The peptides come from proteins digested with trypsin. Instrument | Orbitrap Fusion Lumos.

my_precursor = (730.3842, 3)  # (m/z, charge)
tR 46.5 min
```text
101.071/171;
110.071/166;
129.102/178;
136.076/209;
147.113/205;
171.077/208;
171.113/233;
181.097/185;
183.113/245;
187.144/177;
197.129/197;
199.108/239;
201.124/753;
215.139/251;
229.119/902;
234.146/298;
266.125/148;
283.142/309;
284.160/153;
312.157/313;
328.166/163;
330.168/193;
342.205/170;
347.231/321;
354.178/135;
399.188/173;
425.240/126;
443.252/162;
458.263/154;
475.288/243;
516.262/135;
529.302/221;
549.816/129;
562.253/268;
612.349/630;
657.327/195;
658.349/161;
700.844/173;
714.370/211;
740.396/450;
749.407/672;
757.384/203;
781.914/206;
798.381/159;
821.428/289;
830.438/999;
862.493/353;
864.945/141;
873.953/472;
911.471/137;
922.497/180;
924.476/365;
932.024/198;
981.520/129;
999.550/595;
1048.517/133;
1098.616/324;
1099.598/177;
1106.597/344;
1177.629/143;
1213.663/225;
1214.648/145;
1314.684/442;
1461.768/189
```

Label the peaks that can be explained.
  147.113 y_1
  234.146 y_2
  347.231 y_3
  475.288 y_4
  612.349 y_5
  749.407 y_6
  862.493 y_7
  999.550 y_8
  1098.616 y_9
  549.816 y_9 2+
  1213.663 y_10
  1314.684 y_11
  1461.768 y_12
  781.914 y_13 2+
  830.438 y_14 2+
  873.953 y_15 2+
  924.476 y_16 2+
  229.119 b_2
  342.205 b_3
  443.252 b_4
  129.102 y_1-H2O
  458.263 y_4-NH3
  821.428 y_14-H2O 2+
  864.945 y_15-H2O 2+
  425.240 b_4-H2O
  201.124 a_2
  171.113 PT-CO internal
  181.097 PT-H2O internal
  187.144 IT-CO internal
  197.129 IT-H2O internal
  199.108 PT internal
  215.139 IT internal
  266.125 HQ internal
  312.157 DIT-H2O internal
  330.168 DIT internal
  562.253 PTFTD internal
  101.071 Imm-Q
  110.071 Imm-H

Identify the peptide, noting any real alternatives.
LDITSPTFTDVHLHHQLSK
Chance of being right: 99%

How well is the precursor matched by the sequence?
A theoretical m/z of 730.3832 puts the error at +1.4 ppm.

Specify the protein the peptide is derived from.
Apolipoprotein B-100 isoform X1 (APOB, A0A6J2FF83), residues 3870 to 3888.

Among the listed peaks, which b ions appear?
b2, b3 and b4.

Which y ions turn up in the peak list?
y1, y2, y3, y4, y5, y6, y7, y8, y9, y10, y11, y12, y13, y14, y15 and y16.